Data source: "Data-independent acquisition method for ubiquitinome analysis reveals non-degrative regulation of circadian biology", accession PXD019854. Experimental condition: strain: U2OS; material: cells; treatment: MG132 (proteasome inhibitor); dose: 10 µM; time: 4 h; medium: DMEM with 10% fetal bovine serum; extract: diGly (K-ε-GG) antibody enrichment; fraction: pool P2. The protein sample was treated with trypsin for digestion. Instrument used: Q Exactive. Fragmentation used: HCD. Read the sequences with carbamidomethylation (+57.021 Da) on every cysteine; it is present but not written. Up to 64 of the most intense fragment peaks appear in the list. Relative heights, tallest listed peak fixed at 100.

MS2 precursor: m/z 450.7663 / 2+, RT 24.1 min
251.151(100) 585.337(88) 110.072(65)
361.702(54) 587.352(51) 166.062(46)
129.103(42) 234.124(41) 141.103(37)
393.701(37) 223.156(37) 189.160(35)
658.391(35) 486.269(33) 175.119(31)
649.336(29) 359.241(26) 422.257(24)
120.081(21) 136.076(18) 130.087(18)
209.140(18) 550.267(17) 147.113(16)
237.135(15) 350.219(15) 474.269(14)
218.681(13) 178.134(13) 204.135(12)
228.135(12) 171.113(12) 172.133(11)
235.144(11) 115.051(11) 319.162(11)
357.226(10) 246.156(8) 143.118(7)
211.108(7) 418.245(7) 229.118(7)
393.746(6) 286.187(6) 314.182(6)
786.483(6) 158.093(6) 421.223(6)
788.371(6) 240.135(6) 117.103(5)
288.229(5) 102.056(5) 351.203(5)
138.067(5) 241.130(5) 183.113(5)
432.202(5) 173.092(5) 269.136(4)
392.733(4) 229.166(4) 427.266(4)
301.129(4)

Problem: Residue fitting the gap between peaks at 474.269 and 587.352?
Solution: The difference is 113.083, which corresponds to leucine or isoleucine (L/I), residue mass 113.084.

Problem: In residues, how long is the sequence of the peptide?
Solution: 7 residues long.

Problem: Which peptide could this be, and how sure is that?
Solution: K[GG]ALDIAR (prob. 0.85); K[GG]ALDLAR (prob. 0.10)
The sequence fits with Ile and with Leu.

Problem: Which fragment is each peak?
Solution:
| m/z | ion |
|---|---|
| 158.09 | y1-NH3 |
| 175.12 | y1 |
| 246.16 | y2 |
| 286.19 | a2 |
| 314.18 | b2 |
| 359.24 | y3 |
| 427.27 | b3 |
| 474.27 | y4 |
| 587.35 | y5 |
| 658.39 | y6 |
Likely co-fragmented peptide: LHVEVM[Oxidation]R, 2+, precursor 450.24. Ions: b2 251.15, b3 350.22, y3 421.22, y4 550.27, y5 649.34